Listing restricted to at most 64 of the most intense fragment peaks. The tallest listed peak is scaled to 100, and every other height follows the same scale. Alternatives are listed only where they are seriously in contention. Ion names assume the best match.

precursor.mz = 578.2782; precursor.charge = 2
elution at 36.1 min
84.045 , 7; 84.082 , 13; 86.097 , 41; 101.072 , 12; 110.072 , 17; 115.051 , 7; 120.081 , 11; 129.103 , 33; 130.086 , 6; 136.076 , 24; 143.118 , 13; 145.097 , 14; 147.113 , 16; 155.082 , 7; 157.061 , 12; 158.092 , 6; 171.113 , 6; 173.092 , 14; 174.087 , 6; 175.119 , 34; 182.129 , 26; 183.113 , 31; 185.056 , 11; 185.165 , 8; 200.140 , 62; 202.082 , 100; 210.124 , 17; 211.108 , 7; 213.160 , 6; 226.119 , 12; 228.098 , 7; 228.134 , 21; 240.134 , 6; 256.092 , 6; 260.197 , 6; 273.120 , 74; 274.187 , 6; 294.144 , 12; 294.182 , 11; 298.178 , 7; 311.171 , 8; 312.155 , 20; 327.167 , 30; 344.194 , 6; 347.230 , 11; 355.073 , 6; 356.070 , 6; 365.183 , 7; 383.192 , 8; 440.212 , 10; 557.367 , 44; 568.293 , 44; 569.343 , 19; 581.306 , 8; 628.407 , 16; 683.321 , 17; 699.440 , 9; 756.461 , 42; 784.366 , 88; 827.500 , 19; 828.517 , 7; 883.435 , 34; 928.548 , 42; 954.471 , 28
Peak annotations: 175.12: y1 | 274.19: y2 | 568.29: y4 | 683.32: y5 | 784.37: y6 | 883.44: y7 | 954.47: y8 | 202.08: b2 | 273.12: b3 | 158.09: y1-NH3 | 185.06: b2-NH3 | 256.09: b3-NH3 | 174.09: a2 | 136.08: imm(Y)
Sequence: SNAVTDYMVR
ID confidence: confident, 99%
Formula: C48H78N14O17S
Precursor mass error: +2.5 ppm
Intensity explained: 38%
Bond coverage: 7 of 9
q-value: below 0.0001
From protein: NmrA-like domain-containing protein (FRAAL5520, Q0REF7)
Protein's organism: Frankia alni
Likely interfering peptide: QVTAGAAPLSLK (2+, m/z 578.34): 147.11: y1 | 228.13: b2 | 260.20: y2 | 347.23: y3 | 557.37: y5 | 628.41: y6 | 699.44: y7 | 756.46: y8 | 827.50: y9 | 928.55: y10

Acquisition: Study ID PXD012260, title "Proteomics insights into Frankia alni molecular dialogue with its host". This one is from Frankia alni ACN14a. The sample: strain: ACN14a. Protease used: trypsin. The measurements were made on Q Exactive.